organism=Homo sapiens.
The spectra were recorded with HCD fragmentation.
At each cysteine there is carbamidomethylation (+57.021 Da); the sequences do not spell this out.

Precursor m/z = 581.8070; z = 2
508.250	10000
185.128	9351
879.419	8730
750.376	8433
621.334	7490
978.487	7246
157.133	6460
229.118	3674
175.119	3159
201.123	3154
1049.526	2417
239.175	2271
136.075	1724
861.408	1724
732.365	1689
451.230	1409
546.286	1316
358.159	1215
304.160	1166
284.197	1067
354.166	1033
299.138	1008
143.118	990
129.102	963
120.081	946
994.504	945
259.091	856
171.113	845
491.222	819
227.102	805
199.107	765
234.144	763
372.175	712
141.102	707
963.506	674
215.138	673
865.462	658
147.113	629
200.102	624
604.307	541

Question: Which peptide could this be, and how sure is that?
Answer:
1. LAVEELGFER (0.99)

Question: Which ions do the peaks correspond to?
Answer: 120.081 [Imm-F], 143.118 [int(AV-28)], 157.133 [a2], 171.113 [int(AV)], 175.119 [y1], 185.128 [b2], 201.123 [int(VE-28)], 229.118 [int(VE)], 259.091 [int(EE)], 284.197 [b3], 304.160 [y2], 354.166 [int(EEL-18)], 358.159 [int(VEE)], 372.175 [int(EEL)], 451.230 [y3], 491.222 [y4-17], 508.250 [y4], 604.307 [y5-17], 621.334 [y5], 732.365 [y6-18], 750.376 [y6], 861.408 [y7-18], 879.419 [y7], 978.487 [y8], 1049.526 [y9]

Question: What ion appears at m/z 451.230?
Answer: The peak at m/z 451.230 is y3: the last 3 residues (FER), charge 1+.

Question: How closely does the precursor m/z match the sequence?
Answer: From the calculated m/z, 581.8088, an error of -3.0 ppm follows.